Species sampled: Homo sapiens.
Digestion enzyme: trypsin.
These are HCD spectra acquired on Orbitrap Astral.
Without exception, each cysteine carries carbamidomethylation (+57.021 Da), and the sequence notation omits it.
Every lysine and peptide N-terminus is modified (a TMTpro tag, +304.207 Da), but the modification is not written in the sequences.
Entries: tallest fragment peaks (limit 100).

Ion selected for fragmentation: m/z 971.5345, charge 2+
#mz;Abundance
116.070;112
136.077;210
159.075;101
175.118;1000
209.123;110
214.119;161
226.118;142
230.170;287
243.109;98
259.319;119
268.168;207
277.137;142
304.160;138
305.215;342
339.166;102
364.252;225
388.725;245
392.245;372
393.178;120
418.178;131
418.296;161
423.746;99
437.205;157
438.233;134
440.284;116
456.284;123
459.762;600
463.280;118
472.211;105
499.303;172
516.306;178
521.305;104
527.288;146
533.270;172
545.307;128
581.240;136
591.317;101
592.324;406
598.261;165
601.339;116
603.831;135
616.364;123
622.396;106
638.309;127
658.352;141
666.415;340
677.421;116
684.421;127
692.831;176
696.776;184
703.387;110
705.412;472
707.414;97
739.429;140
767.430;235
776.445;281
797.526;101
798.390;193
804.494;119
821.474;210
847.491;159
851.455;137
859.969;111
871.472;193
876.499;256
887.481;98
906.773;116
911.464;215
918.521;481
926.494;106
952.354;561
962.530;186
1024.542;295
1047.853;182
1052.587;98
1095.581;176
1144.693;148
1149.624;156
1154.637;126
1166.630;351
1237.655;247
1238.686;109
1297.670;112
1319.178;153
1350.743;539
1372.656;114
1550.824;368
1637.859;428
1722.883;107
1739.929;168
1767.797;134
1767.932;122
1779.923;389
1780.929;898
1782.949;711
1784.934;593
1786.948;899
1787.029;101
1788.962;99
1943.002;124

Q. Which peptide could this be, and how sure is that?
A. SAELAAALLSIYMER
Posterior probability: 99%
Next best: none

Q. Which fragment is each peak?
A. 136.077 -> imm(Y), 175.118 -> y1, 214.119 -> int. AAA, 304.160 -> y2, 305.215 -> intact tag, 364.252 -> a1, 392.245 -> b1, 418.178 -> y3-NH3, 463.280 -> b2, 581.240 -> y4-NH3, 592.324 -> b3, 598.261 -> y4, 705.412 -> b4, 776.445 -> b5, 798.390 -> y6, 847.491 -> b6, 911.464 -> y7, 918.521 -> b7, 962.530 -> precursor-H2O^2, 1024.542 -> y8, 1095.581 -> y9, 1144.693 -> b9, 1166.630 -> y10, 1237.655 -> y11, 1350.743 -> y12, 1550.824 -> y14, 1767.932 -> b14

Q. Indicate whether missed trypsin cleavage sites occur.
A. Missed sites: 0.

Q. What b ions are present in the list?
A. b1, b2, b3, b4, b5, b6, b7, b9 and b14.

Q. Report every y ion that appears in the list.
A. y1, y2, y4, y6, y7, y8, y9, y10, y11, y12 and y14.